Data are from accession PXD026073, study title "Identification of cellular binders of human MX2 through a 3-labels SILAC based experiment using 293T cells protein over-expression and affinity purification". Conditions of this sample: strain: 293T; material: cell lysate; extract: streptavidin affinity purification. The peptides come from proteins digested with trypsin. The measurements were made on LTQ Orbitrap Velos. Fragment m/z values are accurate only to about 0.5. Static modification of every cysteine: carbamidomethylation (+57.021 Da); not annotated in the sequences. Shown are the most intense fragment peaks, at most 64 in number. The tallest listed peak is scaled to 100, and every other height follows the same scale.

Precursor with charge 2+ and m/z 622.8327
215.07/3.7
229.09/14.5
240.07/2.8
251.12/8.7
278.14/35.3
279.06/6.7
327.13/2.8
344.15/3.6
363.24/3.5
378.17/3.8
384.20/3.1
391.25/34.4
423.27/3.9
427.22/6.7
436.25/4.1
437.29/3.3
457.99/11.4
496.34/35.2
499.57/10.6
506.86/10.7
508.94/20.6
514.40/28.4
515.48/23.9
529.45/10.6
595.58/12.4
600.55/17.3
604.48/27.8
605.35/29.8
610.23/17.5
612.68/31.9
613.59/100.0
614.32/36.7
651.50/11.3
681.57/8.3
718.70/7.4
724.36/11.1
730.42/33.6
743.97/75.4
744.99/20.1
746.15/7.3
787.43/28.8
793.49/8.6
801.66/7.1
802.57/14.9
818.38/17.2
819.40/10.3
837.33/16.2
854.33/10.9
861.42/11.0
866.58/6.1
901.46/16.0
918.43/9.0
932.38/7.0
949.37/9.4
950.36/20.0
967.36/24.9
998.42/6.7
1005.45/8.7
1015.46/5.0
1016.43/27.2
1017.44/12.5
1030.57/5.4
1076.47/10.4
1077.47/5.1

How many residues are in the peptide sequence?
11 amino acid residues.

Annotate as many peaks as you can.
278.14 (y2+), 391.25 (y3+), 730.42 (y6+), 787.43 (y7+), 901.46 (y8+), 1030.57 (y9+), 215.07 (b2+), 344.15 (b3+), 854.33 (b8+), 967.36 (b9+), 327.13 (b3-NH3+), 837.33 (b8-NH3+), 949.37 (b9-H2O+), 950.36 (b9-NH3+), 613.59 (parent-H2O++)

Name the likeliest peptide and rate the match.
- VDENGPELLPR[Label:13C(6)] [99%]

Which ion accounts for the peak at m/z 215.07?
You are looking at b2+ at m/z 215.07, which corresponds to the first 2 residues (VD), charge 1+.

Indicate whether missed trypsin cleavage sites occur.
There are none.

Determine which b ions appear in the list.
b2, b3, b8 and b9.

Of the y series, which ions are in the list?
y2, y3, y6, y7, y8 and y9.